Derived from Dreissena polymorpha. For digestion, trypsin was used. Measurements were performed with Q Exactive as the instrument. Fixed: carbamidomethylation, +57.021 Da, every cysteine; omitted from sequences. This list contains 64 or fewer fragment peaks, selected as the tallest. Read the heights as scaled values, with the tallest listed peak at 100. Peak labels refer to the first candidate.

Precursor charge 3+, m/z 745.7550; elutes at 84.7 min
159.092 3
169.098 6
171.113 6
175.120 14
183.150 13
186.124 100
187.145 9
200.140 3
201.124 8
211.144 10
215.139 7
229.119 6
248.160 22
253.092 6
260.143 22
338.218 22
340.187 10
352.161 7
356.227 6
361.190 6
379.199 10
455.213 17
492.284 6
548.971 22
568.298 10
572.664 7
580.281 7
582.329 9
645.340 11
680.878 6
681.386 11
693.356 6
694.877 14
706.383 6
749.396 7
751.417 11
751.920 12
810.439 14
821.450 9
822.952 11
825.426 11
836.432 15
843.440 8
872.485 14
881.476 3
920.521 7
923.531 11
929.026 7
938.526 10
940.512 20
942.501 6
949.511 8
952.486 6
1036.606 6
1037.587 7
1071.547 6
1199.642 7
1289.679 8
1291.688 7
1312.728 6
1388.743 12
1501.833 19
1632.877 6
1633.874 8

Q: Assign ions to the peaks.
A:
248.16: y_2+
338.22: b_4-H2O+
940.51: y_16++
455.21: PLED internal
872.49: b_16++
810.44: b_8+
822.95: b_15++
923.53: b_9+
825.43: y_7-H2O+
681.39: PLEDIL internal
379.20: y_3+
568.30: PLEDI internal
340.19: PLE internal
843.44: y_7+
1199.64: y_10+
920.52: b_17-NH3++
352.16: VHD internal
929.03: b_17++
361.19: y_3-H2O+
706.38: y_6+
942.50: y_8+
171.11: b_2+
1036.61: b_10+
1071.55: y_9+
356.23: b_4+
492.28: y_4+
1312.73: y_11+
200.14: a_3+

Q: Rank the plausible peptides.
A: GLGKPLEDILKEVHDVIMKT
Reliability: 99%

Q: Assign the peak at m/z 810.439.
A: The ion observed at m/z 810.439 is b_8+. It represents the first 8 residues (GLGKPLED), charge 1+.